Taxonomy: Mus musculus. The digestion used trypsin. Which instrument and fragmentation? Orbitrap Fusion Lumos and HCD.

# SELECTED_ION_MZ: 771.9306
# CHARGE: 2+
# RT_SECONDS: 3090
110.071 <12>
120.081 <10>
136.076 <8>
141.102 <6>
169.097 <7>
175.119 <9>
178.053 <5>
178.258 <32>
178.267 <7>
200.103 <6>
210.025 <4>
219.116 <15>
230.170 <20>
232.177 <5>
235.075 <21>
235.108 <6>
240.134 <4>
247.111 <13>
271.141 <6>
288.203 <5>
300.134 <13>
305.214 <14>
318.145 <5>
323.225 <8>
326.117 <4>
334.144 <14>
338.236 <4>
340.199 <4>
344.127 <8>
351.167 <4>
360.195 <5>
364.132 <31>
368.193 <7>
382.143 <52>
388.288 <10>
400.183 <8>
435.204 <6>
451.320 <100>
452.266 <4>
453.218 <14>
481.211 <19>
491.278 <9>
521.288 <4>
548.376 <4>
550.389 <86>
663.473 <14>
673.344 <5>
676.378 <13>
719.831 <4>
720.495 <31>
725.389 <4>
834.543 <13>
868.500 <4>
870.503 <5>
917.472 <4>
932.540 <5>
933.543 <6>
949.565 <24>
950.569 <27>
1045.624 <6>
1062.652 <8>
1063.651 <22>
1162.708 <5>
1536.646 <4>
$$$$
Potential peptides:
1. FSM[Oxidation]VIDNGIVK[TMTpro] (confidence 99%)
Modifications: oxidation on M3 and a TMTpro tag on K11 | Calculated monoisotopic mass: 1541.8448 Da | Explained intensity: 64% | Backbone bonds with an ion: 9 of 10 | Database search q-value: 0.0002 | Measured neutral mass: 1541.847 Da
Annotated peaks: F immonium 120.081; int. M[Oxidation]V-28 219.116; int. SM[Oxidation] 235.075; b2 235.108; int. M[Oxidation]V 247.111; cleaved tag 305.214; b3-64 318.145; int. SM[Oxidation]V 334.144; int. M[Oxidation]VI 360.195; b3-18 364.132; b3 382.143; int. IDNG 400.183; y1 451.320; a4 453.218; b4 481.211; y2 550.389; y3 663.473; y4 720.495; y5 834.543; y6-17 932.540; y6 949.565; y6 isotope 950.569; y7-17 1045.624; y7 1062.652